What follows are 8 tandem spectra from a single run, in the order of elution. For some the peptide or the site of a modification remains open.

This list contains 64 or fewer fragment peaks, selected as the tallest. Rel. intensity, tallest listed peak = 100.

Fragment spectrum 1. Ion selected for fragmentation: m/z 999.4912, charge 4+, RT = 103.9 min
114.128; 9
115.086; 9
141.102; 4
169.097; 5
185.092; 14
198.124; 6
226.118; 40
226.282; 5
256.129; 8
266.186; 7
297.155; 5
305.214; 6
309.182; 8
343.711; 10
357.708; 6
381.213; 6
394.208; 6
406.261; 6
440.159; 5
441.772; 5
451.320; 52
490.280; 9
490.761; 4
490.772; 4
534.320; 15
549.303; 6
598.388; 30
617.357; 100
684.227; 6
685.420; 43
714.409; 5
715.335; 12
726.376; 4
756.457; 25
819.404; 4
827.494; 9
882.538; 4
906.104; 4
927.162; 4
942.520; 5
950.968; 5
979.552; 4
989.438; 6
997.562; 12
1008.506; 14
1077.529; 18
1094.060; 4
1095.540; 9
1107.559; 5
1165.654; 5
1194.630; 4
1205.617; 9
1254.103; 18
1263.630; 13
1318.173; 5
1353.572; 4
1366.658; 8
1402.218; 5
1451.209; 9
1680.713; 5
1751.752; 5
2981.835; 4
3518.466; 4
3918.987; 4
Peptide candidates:
1) [+304.2071]-TQT[+79.9663]PPVSPAPQPTEERLPSSPVY[+79.9663]EDAASFK[+304.2071], leaning, 80%
2) [+304.2071]-TQT[+79.9663]PPVSPAPQPTEERLPSS[+79.9663]PVYEDAASFK[+304.2071], doubtful, 15%
Too few site-determining ions to place the modification firmly.
Protein's organism: Homo sapiens
Identified fragments, taking the likeliest candidate: 141.10 -> internal-PA-CO, 169.10 -> internal-PA, 185.09 -> internal-SP, 198.12 -> internal-PQ-CO, 226.12 -> internal-PQ, 256.13 -> internal-SPA, 297.16 -> internal-APQ, 305.21 -> tag ion, 381.21 -> internal-PPVS, 394.21 -> internal-PAPQ, 406.26 -> b1, 440.16 -> internal-PVY[+79.9663], 451.32 -> y1, 534.32 -> b2, 549.30 -> internal-PPVSPA, 598.39 -> y2, 617.36 -> b3-H3PO4, 684.23 -> internal-PVY[+79.9663]ED, 685.42 -> y3, 714.41 -> b4-H3PO4, 715.34 -> b3, 726.38 -> internal-PTEERL, 756.46 -> y4, 827.49 -> y5, 942.52 -> y6, 997.56 -> b7-H3PO4, 1008.51 -> b6, 1077.53 -> b7-H2O, 1095.54 -> b7, 1107.56 -> b17++, 1165.65 -> b9-H3PO4, 1254.10 -> y19++, 1263.63 -> b9, 1366.66 -> y21++

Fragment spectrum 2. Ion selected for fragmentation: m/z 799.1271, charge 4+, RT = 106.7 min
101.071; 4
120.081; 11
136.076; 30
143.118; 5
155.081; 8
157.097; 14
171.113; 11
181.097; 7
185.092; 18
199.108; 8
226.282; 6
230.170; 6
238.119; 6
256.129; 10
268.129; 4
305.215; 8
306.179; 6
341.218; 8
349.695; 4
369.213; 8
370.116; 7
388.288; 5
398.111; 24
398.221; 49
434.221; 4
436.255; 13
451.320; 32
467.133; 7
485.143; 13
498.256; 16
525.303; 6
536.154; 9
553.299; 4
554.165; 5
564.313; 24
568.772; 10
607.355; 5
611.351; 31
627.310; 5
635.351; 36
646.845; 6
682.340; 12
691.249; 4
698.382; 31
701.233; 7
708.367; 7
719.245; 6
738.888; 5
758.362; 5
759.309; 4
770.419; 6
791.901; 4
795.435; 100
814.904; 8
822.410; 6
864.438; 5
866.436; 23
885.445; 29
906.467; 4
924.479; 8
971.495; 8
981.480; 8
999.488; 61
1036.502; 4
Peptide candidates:
1) [+304.2071]-MQAYSNPGY[+79.9663]SSFPSPTGLEPSC[+57.0215]K[+304.2071], leaning, 65%
2) [+304.2071]-MQAYSNPGYS[+79.9663]SFPSPTGLEPSC[+57.0215]K[+304.2071], doubtful, 15%
3) [+304.2071]-MQAYSNPGYSS[+79.9663]FPSPTGLEPSC[+57.0215]K[+304.2071], doubtful, 10%
4) [+304.2071]-MQAYSNPGYSSFPS[+79.9663]PTGLEPSC[+57.0215]K[+304.2071], doubtful, 5%
Too few site-determining ions to place the modification firmly.
Protein's organism: Homo sapiens
Identified fragments, taking the likeliest candidate: 101.07 -> immonium Q, 120.08 -> immonium F, 136.08 -> immonium Y, 143.12 -> internal-GL-CO, 155.08 -> internal-PG, 157.10 -> internal-PS-CO, 171.11 -> internal-GL, 181.10 -> internal-PT-H2O, 185.09 -> internal-PS, 199.11 -> internal-PT, 238.12 -> internal-PTG-H2O, 256.13 -> internal-PTG, 305.22 -> tag ion, 306.18 -> y2++, 349.70 -> y3++, 369.21 -> internal-PTGL, 398.11 -> internal-PGY[+79.9663], 398.22 -> y4++, 436.26 -> b1, 451.32 -> y1, 485.14 -> internal-PGY[+79.9663]S, 498.26 -> internal-PTGLE, 553.30 -> internal-PSPTGL, 564.31 -> b2, 607.36 -> a3, 611.35 -> y2, 635.35 -> b3, 646.85 -> y9++, 698.38 -> y3, 719.25 -> internal-PGY[+79.9663]SSF, 738.89 -> y11++, 795.44 -> y4, 885.45 -> b5, 906.47 -> y5-H2O, 924.48 -> y5, 971.50 -> a6, 981.48 -> b6-H2O, 999.49 -> b6

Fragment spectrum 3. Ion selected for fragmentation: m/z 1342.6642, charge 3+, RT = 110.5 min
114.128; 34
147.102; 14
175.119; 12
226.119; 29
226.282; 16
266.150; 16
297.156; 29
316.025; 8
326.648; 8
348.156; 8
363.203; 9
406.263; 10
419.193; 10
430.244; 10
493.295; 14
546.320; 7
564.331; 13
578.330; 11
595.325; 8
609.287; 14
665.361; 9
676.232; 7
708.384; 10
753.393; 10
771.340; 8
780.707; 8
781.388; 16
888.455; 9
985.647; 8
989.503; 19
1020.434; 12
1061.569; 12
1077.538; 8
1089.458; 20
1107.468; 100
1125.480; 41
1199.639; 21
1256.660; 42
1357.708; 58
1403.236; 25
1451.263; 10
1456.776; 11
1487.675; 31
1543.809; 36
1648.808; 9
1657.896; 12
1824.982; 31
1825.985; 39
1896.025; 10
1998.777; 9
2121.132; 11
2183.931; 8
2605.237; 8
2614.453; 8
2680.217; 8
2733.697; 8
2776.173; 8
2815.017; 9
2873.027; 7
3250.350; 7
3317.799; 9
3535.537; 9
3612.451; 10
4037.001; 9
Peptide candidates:
1) [+304.2071]-TSAGSY[+79.9663]SSPPPAPYSAPQAPALSVTGPITANSEQIAR, fairly confident, 90%
Modified residues: a TMTpro tag on the N-terminus and phosphorylation on Y6
Chemical formula: C167[13C]7H275N44[15N]2O61P
Precursor mass error: -0.9 ppm
Backbone bonds with an ion: 17 of 36
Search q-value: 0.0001
Protein's organism: Homo sapiens
Order not fixed by the main ion series: G4-S5, Y6-S8, P9-A12, P13-A16, P17-Q18, P20-L22, P27-I28, A30-A36
Identified fragments: 175.12 -> y1, 226.12 -> internal-PQ, 266.15 -> internal-PPA, 297.16 -> internal-APQ, 348.16 -> internal-PYS, 363.20 -> internal-PPPA, 406.26 -> b1, 419.19 -> internal-APYS, 493.30 -> b2, 546.32 -> b3-H2O, 564.33 -> b3, 578.33 -> internal-PQAPAL, 708.38 -> b5, 888.46 -> y8, 989.50 -> y9, 1020.43 -> b7-H2O, 1107.47 -> b8-H2O, 1125.48 -> b8, 1199.64 -> y11, 1256.66 -> y12, 1357.71 -> y13, 1451.26 -> y29++, 1456.78 -> y14, 1487.68 -> b12, 1543.81 -> y15, 1824.98 -> y18, 1825.99 -> y18 iso1, 1896.03 -> y19, 2121.13 -> y21

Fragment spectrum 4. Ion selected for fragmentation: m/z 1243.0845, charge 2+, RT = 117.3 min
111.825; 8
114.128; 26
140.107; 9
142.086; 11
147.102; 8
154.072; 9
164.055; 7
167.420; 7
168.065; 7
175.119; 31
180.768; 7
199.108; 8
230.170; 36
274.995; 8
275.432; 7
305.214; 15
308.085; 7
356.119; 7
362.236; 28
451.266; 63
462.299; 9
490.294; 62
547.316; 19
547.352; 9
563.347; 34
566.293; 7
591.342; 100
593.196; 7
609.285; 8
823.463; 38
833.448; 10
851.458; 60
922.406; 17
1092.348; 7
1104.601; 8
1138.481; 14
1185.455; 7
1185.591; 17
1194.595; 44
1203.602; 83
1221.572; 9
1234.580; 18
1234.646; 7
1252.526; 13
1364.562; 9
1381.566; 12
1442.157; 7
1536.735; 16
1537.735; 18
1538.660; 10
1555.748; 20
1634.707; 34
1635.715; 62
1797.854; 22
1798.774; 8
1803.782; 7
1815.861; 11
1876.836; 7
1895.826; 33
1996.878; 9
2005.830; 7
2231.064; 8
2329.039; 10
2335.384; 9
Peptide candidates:
1) [+304.2071]-GQTPYPGVENSEIY[+79.9663]DYLR, confident, 99%
Modified residues: a TMTpro tag on the N-terminus and phosphorylation on Y14
Chemical formula: C102[13C]7H163N24[15N]2O38P
Precursor mass error: +0.4 ppm
Backbone bonds with an ion: 11 of 17
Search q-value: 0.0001
Protein's organism: Homo sapiens
Order not fixed by the main ion series: P4-Y5, P6-V8, S11-E12, I13-Y14, Y16-L17
Identified fragments: 175.12 -> y1, 199.11 -> internal-TP, 305.21 -> tag ion, 362.24 -> b1, 451.27 -> y3, 462.30 -> a2, 490.29 -> b2, 563.35 -> a3, 566.29 -> y4, 591.34 -> b3, 823.46 -> a5, 833.45 -> b5-H2O, 851.46 -> b5, 922.41 -> y6, 1104.60 -> b8, 1138.48 -> y8, 1234.58 -> parent-NH3++, 1252.53 -> y9, 1381.57 -> y10, 1634.71 -> y13, 1635.72 -> y13 iso1

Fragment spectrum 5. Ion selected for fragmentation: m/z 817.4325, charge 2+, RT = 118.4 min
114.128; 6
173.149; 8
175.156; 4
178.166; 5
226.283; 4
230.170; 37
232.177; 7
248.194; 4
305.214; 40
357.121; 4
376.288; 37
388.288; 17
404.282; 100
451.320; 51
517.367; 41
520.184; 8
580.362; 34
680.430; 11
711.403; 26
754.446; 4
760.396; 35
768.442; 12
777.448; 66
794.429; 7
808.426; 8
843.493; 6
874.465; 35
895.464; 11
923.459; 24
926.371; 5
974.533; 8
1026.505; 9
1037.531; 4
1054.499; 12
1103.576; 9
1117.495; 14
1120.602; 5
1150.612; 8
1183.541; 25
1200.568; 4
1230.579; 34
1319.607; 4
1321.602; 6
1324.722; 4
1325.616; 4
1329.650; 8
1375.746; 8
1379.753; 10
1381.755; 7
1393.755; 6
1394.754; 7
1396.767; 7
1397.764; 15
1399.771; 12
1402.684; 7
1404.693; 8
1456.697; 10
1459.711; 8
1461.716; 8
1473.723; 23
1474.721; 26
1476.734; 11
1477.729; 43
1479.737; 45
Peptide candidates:
1) [+304.2071]-VLY[+79.9663]YMEK[+304.2071], confident, 99%
Modified residues: a TMTpro tag on the N-terminus, phosphorylation on Y3 and a TMTpro tag on K7
Chemical formula: C61[13C]14H119N10[15N]4O21PS
Precursor mass error: +1.3 ppm
Backbone bonds with an ion: 6 of 6
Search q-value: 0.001
Protein's organism: Homo sapiens
Order not fixed by the main ion series: none
Identified fragments: 305.21 -> tag ion, 357.12 -> internal-LY[+79.9663], 376.29 -> a1, 404.28 -> b1, 451.32 -> y1, 517.37 -> b2, 520.18 -> internal-LY[+79.9663]Y, 580.36 -> y2, 711.40 -> y3, 760.40 -> b3, 768.44 -> parent-H3PO4++, 808.43 -> parent-H2O++, 874.47 -> y4, 895.46 -> a4, 923.46 -> b4, 1026.51 -> a5, 1054.50 -> b5, 1117.50 -> y5, 1183.54 -> b6, 1230.58 -> y6

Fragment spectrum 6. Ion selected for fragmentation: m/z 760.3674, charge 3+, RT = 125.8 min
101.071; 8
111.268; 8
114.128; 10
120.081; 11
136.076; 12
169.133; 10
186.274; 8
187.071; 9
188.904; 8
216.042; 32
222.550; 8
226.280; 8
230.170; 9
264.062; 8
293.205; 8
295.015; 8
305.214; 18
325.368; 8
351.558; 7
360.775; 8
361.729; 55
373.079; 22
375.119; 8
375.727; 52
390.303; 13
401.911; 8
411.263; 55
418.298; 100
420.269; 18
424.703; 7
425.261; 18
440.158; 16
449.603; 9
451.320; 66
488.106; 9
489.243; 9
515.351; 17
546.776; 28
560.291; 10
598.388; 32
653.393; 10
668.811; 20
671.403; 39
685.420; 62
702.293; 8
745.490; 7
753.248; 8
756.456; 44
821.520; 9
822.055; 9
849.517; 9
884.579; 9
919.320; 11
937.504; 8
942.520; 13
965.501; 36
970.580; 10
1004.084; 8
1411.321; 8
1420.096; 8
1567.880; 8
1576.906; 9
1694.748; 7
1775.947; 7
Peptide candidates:
1) [+304.2071]-LPSS[+79.9663]PVY[+79.9663]EDAASFK[+304.2071], fairly confident, 85%
2) [+304.2071]-LPS[+79.9663]SPVY[+79.9663]EDAASFK[+304.2071], doubtful, 15%
Too few site-determining ions to place the modification firmly.
Modified residues: a TMTpro tag on the N-terminus, phosphorylation on S4, phosphorylation on Y7 and a TMTpro tag on K14
Chemical formula: C85[13C]14H155N17[15N]4O35P2
Precursor mass error: -0.7 ppm
Backbone bonds with an ion: 8 of 13
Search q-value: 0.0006
Protein's organism: Homo sapiens
Order not fixed by the main ion series: S3-V6, Y7-E8, D9-A10
Identified fragments, taking the likeliest candidate: 120.08 -> immonium F, 136.08 -> immonium Y, 216.04 -> immonium Y(ph), 305.21 -> tag ion, 390.30 -> a1, 418.30 -> b1, 440.16 -> internal-PVY[+79.9663], 451.32 -> y1, 488.11 -> internal-Y[+79.9663]ED, 515.35 -> b2, 598.39 -> y2, 671.40 -> b4-H3PO4, 685.42 -> y3, 756.46 -> y4, 937.50 -> a6, 942.52 -> y6, 965.50 -> b6

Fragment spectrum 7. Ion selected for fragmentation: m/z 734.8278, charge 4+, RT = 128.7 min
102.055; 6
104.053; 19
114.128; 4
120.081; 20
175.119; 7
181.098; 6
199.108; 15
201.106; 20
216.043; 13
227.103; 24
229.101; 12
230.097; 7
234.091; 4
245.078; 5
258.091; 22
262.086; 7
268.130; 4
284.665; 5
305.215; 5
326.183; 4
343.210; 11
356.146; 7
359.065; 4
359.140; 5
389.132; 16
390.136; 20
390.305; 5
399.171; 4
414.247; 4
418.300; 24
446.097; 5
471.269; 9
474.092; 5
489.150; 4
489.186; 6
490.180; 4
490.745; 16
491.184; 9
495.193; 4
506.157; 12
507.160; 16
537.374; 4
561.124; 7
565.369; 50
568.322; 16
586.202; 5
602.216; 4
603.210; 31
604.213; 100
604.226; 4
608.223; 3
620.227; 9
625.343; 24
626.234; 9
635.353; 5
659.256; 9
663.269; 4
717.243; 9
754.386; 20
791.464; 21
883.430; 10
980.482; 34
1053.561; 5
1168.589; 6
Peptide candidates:
1) [+304.2071]-LFPEFDDSDY[+79.9663]DEVPEEGPGAPAR, fairly confident, 90%
2) [+304.2071]-LFPEFDDS[+79.9663]DYDEVPEEGPGAPAR, doubtful, 5%
Too few site-determining ions to place the modification firmly.
Modified residues: a TMTpro tag on the N-terminus and phosphorylation on Y10
Chemical formula: C121[13C]7H184N27[15N]2O48P
Precursor mass error: +2.0 ppm
Backbone bonds with an ion: 14 of 22
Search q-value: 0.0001
Protein's organism: Homo sapiens
Order not fixed by the main ion series: P3-E4, F5-D6, S8-V13, P21-A22
Identified fragments, taking the likeliest candidate: 102.06 -> immonium E, 120.08 -> immonium F, 175.12 -> y1, 216.04 -> immonium Y(ph), 284.67 -> y6++, 305.22 -> tag ion, 326.18 -> y3-NH3, 343.21 -> y3, 356.15 -> internal-PEE, 390.31 -> a1, 414.25 -> y4, 418.30 -> b1, 446.10 -> internal-SDY[+79.9663], 471.27 -> y5, 474.09 -> internal-DY[+79.9663]D, 490.75 -> y10++, 537.37 -> a2, 561.12 -> internal-DSDY[+79.9663], 565.37 -> b2, 568.32 -> y6, 604.23 -> internal-PEFDD, 625.34 -> y7, 754.39 -> y8, 791.46 -> b4, 883.43 -> y9, 980.48 -> y10, 1053.56 -> b6, 1168.59 -> b7

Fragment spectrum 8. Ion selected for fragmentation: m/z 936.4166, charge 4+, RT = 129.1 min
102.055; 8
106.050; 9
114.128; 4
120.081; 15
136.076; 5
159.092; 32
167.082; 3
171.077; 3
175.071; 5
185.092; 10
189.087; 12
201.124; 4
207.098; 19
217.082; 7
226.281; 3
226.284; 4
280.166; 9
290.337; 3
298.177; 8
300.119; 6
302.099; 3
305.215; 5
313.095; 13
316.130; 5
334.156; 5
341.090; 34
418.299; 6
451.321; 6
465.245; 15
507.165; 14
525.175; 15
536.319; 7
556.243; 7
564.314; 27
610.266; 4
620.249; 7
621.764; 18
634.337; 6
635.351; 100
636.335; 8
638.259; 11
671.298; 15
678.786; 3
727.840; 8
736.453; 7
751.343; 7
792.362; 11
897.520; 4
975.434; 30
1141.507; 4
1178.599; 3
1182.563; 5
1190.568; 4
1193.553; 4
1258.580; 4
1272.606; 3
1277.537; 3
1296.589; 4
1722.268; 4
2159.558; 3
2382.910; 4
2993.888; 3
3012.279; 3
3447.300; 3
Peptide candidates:
1) [+304.2071]-C[+57.0215]VAPY[+79.9663]PSLLSSEDNADDEVDTRPASFWETS, fairly confident, 90%
Modified residues: a TMTpro tag on the N-terminus, carbamidomethylation on C1 and phosphorylation on Y5
Chemical formula: C152[13C]7H238N37[15N]2O61PS
Precursor mass error: +0.5 ppm
Backbone bonds with an ion: 8 of 29
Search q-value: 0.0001
Protein's organism: Homo sapiens
Order not fixed by the main ion series: P4-Y5, P6-L8, L9-V19, D20-E28
Identified fragments: 102.06 -> immonium E, 106.05 -> y1, 120.08 -> immonium F, 136.08 -> immonium Y, 159.09 -> immonium W, 167.08 -> internal-PS-H2O, 175.07 -> internal-SS, 185.09 -> internal-PS, 189.09 -> y2-H2O, 201.12 -> internal-SL, 207.10 -> y2, 217.08 -> internal-SE, 280.17 -> internal-PSL-H2O, 298.18 -> internal-PSL, 302.10 -> internal-ADD, 305.22 -> tag ion, 313.10 -> internal-PY[+79.9663]-CO, 316.13 -> internal-WE, 334.16 -> internal-FW, 341.09 -> internal-PY[+79.9663], 465.25 -> b1, 525.18 -> internal-PY[+79.9663]PS, 536.32 -> a2, 564.31 -> b2, 635.35 -> b3, 638.26 -> internal-PY[+79.9663]PSL, 751.34 -> internal-PY[+79.9663]PSLL, 975.43 -> b5, 1141.51 -> b7-H2O, 1272.61 -> b8, 1296.59 -> y11

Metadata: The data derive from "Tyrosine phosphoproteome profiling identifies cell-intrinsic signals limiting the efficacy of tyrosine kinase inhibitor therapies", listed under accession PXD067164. Source organism: Homo sapiens. Sample conditions: material: cultured cancer cells; medium: RPMI-1640 with 10% FBS; extract: phosphotyrosine peptide immunoprecipitation then Fe-NTA enrichment. Protease for the digest: trypsin. MS2 spectra: HCD, acquired on Orbitrap Exploris 480.